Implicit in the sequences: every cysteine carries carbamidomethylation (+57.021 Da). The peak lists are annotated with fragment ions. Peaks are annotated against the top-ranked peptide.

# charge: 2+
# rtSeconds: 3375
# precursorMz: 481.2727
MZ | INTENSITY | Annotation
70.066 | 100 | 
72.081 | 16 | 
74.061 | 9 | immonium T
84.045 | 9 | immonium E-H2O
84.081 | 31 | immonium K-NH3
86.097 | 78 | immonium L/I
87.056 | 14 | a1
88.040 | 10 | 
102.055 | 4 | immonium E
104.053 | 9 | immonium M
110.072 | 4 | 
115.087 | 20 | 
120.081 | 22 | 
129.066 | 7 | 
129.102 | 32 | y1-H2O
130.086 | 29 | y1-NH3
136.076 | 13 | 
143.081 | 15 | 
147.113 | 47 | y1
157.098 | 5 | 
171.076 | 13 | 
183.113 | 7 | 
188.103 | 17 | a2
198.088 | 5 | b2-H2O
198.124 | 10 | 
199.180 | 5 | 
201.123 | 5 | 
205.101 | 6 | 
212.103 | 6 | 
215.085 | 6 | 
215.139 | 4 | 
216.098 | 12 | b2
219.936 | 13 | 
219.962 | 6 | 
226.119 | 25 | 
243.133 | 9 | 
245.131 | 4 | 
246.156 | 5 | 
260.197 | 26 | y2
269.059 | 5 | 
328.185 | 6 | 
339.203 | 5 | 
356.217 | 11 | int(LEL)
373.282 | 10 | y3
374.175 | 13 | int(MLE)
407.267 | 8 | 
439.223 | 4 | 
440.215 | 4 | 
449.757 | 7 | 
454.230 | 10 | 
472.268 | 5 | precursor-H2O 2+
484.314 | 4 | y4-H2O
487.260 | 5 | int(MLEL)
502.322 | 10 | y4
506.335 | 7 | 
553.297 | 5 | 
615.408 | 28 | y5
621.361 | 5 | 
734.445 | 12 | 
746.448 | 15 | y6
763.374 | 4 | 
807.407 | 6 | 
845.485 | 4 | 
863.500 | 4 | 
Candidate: NTMLELLK (0.99)
PTMs: none
Calculated monoisotopic mass: 960.5314 Da
Share of listed intensity explained: 50%
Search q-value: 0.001
Protein: Trehalose transporter 1 (Tret1, A1Z8N1)
Observed mass: 960.531 Da

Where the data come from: This sample is of Drosophila melanogaster origin. The sample: material: flight muscle. The proteins had been digested by trypsin. Instrument used: Q Exactive HF. Fragmentation used: HCD.